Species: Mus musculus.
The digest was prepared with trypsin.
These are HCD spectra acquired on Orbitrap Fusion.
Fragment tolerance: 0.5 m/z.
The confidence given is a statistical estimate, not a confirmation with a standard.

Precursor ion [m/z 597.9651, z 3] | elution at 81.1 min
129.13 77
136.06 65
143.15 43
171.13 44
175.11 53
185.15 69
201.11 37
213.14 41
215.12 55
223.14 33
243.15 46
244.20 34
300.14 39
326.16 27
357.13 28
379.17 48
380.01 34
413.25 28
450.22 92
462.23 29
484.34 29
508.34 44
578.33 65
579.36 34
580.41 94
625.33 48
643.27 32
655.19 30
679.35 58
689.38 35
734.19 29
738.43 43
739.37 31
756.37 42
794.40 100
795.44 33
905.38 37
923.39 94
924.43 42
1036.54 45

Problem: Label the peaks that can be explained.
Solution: 175.11: y1 +R, 379.17: y3 +TC, 450.22: y4 +A, 578.33: y5 +Q, 679.35: y6 +T, 794.40: y7 +D, 923.39: y8 +E, 462.23: y8++, 1036.54: y9 +L, 171.13: b2 +VA, 300.14: b3 +E, 413.25: b4 +L, 643.27: b6 +ET, 756.37: b7 +L, 143.15: a2, 795.44: y7 isotope, 924.43: y8 isotope

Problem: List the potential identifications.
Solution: VAELETLLEDTQATCR [99%]

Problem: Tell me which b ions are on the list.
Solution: b2, b3, b4, b6 and b7.